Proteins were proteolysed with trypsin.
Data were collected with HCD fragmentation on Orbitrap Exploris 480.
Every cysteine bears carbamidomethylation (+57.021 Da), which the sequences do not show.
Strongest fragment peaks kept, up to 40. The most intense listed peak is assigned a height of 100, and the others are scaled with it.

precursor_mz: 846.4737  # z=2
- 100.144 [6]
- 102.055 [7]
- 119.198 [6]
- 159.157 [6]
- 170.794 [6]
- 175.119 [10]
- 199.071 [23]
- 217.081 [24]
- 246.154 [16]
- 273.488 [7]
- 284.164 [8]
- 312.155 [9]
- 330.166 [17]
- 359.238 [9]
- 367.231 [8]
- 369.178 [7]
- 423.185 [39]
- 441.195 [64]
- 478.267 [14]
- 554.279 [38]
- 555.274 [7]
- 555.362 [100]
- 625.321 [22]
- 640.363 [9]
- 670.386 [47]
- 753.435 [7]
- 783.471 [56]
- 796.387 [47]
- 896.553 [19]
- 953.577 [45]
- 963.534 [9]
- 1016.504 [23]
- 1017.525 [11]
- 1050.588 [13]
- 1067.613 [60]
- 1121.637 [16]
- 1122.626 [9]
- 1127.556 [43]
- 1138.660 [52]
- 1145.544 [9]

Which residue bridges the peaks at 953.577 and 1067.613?
Here the gap is 114.036, a match for asparagine (N) with its residue mass of 114.043.

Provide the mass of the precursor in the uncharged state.
It is 1690.933 Da, since (m/z − 1.00728) × 2 gives that value.

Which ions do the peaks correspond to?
[(175.119, "y1"), (246.154, "y2"), (359.238, "y3"), (555.362, "y5"), (670.386, "y6"), (783.471, "y7"), (896.553, "y8"), (953.577, "y9"), (1067.613, "y10"), (1138.660, "y11"), (312.155, "b3"), (441.195, "b4"), (554.279, "b5"), (625.321, "b6"), (796.387, "b8"), (1050.588, "y10-NH3"), (1121.637, "y11-NH3"), (423.185, "b4-H2O"), (284.164, "a3"), (199.071, "internal SE-H2O"), (217.081, "internal SE"), (330.166, "internal ISE"), (102.055, "immonium E")]

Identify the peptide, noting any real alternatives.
{"[Gln->pyro-Glu]-QISELANGLIDPVLAR": "99%"}